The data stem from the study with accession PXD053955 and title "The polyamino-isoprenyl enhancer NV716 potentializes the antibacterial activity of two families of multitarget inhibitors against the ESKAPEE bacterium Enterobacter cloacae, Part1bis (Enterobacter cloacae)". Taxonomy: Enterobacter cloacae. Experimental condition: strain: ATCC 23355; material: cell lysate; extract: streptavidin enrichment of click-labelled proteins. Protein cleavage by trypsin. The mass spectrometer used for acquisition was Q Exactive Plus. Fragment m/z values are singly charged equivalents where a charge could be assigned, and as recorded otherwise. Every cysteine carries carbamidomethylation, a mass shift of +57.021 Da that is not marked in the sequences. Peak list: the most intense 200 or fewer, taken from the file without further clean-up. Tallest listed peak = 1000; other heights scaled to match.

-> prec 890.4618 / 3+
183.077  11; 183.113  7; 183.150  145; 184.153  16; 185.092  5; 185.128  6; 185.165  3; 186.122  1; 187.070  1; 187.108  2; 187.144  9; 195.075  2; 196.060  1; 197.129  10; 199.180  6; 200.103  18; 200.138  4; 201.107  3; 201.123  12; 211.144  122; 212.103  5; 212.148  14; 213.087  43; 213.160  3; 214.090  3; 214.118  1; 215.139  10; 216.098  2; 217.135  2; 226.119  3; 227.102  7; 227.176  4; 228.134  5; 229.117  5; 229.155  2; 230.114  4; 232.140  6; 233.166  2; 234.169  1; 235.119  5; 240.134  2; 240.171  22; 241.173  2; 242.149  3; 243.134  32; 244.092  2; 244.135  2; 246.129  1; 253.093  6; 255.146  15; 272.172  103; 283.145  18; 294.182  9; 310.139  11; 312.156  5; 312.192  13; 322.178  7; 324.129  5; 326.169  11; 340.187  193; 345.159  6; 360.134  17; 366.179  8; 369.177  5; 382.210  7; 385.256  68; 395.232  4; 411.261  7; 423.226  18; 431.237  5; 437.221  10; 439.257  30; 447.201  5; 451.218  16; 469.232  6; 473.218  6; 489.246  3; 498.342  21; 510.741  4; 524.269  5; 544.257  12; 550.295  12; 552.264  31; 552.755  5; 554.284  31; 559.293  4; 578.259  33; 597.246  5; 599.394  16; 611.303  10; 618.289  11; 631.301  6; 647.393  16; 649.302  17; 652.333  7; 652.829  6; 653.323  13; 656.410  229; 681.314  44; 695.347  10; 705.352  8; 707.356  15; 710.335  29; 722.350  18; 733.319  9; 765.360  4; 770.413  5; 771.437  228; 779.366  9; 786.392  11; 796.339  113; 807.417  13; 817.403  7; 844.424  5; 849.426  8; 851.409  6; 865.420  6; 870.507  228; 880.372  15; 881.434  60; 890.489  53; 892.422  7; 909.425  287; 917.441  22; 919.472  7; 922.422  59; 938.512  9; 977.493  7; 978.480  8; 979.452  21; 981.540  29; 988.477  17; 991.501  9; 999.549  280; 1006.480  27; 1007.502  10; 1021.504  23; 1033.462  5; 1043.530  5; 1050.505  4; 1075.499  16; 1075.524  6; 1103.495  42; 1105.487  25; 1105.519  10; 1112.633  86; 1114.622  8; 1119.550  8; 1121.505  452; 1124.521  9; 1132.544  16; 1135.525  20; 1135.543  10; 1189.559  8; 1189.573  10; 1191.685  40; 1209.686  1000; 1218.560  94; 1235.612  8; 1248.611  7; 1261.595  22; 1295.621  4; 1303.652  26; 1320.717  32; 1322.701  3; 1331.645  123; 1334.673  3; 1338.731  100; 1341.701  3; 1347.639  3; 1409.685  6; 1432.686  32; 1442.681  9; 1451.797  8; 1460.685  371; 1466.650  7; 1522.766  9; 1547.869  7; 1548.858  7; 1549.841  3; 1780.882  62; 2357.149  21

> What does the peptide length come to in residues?
Its length is 24 residues.

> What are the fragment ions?
272.172 is y_2 +PR, 385.256 is y_3 +L, 498.342 is y_4 +L, 599.394 is y_5 +T, 656.410 is y_6 +G, 771.437 is y_7 +D, 870.507 is y_8 +V, 999.549 is y_9 +E, 1112.633 is y_10 +L, 1209.686 is y_11 +P, 1338.731 is y_12 +E, 200.103 is b_2 +AQ, 360.134 is b_3 +C, 473.218 is b_4 +L, 544.257 is b_5 +A, 681.314 is b_6 +H, 796.339 is b_7 +D, 909.425 is b_8 +L, 1006.480 is b_9 +P, 1121.505 is b_10 +D, 1218.560 is b_11 +P, 1331.645 is b_12 +L, 1460.685 is b_13 +E, 255.146 is y_2-NH3, 981.540 is y_9-H2O, 1191.685 is y_11-H2O, 1320.717 is y_12-H2O, 183.077 is b_2-NH3, 988.477 is b_9-H2O, 1103.495 is b_10-H2O, 1442.681 is b_13-H2O, 653.323 is a_6, 881.434 is a_8, 978.480 is a_9, 1303.652 is a_12, 1432.686 is a_13, 183.150 is LP-CO internal, 185.092 is PD-CO internal, 185.128 is LA internal, 187.144 is TL-CO internal, 197.129 is TL-H2O internal, 199.180 is LL-CO internal, 201.123 is DL-CO internal, 211.144 is LP internal, 213.087 is PD internal, 215.139 is TL internal, 227.102 is EP internal, 227.176 is LL internal, 229.117 is DL internal, 243.134 is LE internal, 253.093 is HD internal, 310.139 is PDP internal, 322.178 is PLE-H2O internal, 324.129 is AHD internal, 326.169 is DLP internal, 340.187 is PLE internal, 345.159 is CLA internal, 366.179 is HDL internal, 423.226 is LPDP internal, 439.257 is PLEV internal, 469.232 is EPLE internal, 552.264 is PDPLE internal, 554.284 is PLEVD internal, 611.303 is PLEVDG internal, 184.153 is LP-CO internal M+1, 201.107 is b_2 M+1, 212.148 is LP internal M+1, 214.090 is PD internal M+1, 244.135 is LE internal M+1

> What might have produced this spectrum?
AQCLAHDLPDPLEPLEVDGTLLPR
Certainty: confident, 99%
Could also be: none

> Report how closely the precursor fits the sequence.
m/z calculated: 890.4583. Resulting error: +3.9 ppm.

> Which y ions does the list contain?
y2, y3, y4, y5, y6, y7, y8, y9, y10, y11 and y12.

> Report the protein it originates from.
Glycerol-3-phosphate acyltransferase (plsB, A0ABD0BX71), residues 58 to 81 (other genes whose proteins hold it: 1).